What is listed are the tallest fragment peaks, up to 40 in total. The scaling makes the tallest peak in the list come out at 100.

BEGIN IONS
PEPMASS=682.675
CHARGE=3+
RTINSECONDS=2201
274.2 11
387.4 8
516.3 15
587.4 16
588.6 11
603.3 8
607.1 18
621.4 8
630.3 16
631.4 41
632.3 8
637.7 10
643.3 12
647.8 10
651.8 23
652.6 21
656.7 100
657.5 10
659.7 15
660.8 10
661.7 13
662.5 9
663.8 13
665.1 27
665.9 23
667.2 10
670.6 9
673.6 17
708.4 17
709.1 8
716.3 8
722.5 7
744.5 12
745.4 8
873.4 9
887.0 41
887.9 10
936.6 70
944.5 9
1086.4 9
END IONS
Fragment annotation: 274.2 [y2], 387.4 [y3], 516.3 [y4], 587.4 [b10^2], 603.3 [b5], 631.4 [y5], 632.3 [y5 isotope], 651.8 [b11^2], 708.4 [b12^2], 716.3 [b6], 722.5 [y12^2], 744.5 [y6], 873.4 [y7], 887.0 [b15^2], 936.6 [b16^2], 944.5 [y8]
First choice: Q(+0.98)TMQILQEEAELDEIVR [55%] / QTMQ(+0.98)ILQEEAELDEIVR [40%]
Precursor neutral mass: 2045.003 Da

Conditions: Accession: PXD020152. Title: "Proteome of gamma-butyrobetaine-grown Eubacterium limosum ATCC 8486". The sample was prepared from Eubacterium limosum. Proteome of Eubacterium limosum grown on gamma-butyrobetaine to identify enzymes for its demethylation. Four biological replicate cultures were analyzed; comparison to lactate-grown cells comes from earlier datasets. Recorded for this sample: strain: ATCC 8486; genome: CP019962.1; material: cells; treatment: gamma-butyrobetaine as growth substrate; dose: 50 mM; medium: defined anaerobic low salt medium. Proteins were cut into peptides with trypsin. Recorded on Orbitrap Fusion. Fragment masses are of low resolution, good to about 0.5 m/z.